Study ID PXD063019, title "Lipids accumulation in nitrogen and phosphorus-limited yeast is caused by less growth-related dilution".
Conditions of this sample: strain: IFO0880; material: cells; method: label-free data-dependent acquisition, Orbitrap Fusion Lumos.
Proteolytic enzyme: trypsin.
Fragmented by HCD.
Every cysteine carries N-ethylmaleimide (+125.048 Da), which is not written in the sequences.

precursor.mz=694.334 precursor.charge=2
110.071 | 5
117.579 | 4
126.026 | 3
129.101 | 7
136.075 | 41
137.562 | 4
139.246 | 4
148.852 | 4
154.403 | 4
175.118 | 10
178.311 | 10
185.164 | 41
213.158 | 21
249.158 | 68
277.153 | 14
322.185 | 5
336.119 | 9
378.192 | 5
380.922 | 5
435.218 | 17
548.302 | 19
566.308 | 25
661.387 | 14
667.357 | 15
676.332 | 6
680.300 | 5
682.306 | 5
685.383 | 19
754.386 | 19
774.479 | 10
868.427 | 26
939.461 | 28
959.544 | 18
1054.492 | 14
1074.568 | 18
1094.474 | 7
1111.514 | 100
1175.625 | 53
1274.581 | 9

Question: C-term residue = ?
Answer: R = arginine.

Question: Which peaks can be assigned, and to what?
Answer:
  175.118 y1
  322.185 y2
  566.308 y4
  667.357 y5
  754.386 y6
  868.427 y7
  939.461 y8
  1054.492 y9
  1111.514 y10
  1274.581 y11
  277.153 b2
  1094.474 y10-NH3
  249.158 a2
  336.119 int. YGD
  136.075 immonium Y

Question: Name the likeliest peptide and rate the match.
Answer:
  LYGDANSTPFFR (near certain)
Apparently also in the isolation window: VLTDGQLLLGSSGK, charge 2, m/z 694.39; its peaks: b2 213.158, y5 435.218, y6 548.302, y7 661.387, y10 959.544, y12 1175.625